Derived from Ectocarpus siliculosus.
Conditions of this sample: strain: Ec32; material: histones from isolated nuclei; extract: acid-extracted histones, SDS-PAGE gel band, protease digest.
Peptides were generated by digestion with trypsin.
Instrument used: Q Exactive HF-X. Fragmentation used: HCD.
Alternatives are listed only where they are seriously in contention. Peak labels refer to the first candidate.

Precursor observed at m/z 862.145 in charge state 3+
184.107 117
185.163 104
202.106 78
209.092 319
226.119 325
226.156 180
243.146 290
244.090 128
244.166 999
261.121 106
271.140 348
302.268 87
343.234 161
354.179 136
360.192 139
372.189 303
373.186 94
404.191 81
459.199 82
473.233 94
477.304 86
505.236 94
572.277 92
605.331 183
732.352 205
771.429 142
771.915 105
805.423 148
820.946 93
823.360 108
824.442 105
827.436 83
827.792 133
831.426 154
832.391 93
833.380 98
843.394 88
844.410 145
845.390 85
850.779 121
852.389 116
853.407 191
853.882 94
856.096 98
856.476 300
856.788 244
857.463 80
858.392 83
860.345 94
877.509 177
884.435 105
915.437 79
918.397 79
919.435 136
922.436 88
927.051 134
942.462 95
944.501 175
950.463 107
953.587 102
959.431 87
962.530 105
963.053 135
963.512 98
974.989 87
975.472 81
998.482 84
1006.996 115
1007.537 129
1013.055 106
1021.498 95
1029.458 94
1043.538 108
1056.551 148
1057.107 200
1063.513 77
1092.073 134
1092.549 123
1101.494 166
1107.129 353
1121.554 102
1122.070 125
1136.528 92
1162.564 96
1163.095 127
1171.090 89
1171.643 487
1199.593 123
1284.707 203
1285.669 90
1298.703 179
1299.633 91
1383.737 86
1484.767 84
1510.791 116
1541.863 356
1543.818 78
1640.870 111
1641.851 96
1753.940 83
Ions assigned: y2 (244.166) | y22^2 (1171.643) | y14 (1541.863) | y21^2 (1107.129) | b2-17 (226.119) | b3 (372.189) | p-17^3 (856.476) | b2 (243.146) | b7 (732.352) | y11 (1284.707) | y2-18 (226.156) | y16^2 (877.509) | b9 (944.501) | y3 (343.234) | b8 (831.426) | y14^2 (771.429) | b3-18 (354.179) | y17^2 (927.051) | b4 (473.233) | y8^2 (477.304) | b14-18 (1383.737)
Candidate sequences:
1. NKETSTAVLVGTVTDDVRLLEVPK, probability 0.90
PTMs: none
Elemental formula: C112H194N30O39
Theoretical neutral mass: 2583.4119 Da
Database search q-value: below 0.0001
Protein: Cytoplasmic ribosomal protein L18 (Esi_0017_0105, D7FML2)
Residues: 74-97
Species: Ectocarpus siliculosus
Precursor neutral mass: 2583.413 Da